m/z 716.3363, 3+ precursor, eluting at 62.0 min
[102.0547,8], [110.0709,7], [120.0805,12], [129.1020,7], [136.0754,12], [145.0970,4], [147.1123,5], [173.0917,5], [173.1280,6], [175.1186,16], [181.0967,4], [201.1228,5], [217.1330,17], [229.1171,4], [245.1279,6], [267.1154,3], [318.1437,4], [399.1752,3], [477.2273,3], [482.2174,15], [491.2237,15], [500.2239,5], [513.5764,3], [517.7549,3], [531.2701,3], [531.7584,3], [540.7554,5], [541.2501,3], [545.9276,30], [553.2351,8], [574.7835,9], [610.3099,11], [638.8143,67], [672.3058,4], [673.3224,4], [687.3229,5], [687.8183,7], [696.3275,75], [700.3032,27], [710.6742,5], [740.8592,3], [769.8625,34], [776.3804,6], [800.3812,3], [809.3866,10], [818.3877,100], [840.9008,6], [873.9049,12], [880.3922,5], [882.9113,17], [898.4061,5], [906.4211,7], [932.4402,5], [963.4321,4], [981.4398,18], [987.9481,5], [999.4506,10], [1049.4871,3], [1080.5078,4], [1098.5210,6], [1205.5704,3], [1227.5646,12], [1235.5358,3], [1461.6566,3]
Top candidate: ATYMEAGDM[Oxidation]KEEDIISTVK, 0.90
Chemical formula: C90H147N21O35S2 | Calculated mass: 2145.9810 Da | Mass error: +2.8 ppm | Cleavages seen: 6 of 18 | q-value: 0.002 | Neutral mass: 2145.987 Da
Explained peaks: 147.1123 (y1), 740.8592 (y13²⁺), 776.3804 (y14²⁺), 840.9008 (y15²⁺), 906.4211 (y16²⁺), 987.9481 (y17²⁺), 173.0917 (b2), 129.1020 (y1-H2O), 318.1437 (b3-H2O), 145.0970 (a2), 102.0547 (imm(E)), 136.0754 (imm(Y))

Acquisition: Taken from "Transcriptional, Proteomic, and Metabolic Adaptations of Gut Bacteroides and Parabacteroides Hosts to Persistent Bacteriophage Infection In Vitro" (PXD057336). Digestion: trypsin. Fragment spectra were generated by HCD and measured on Orbitrap Exploris 480.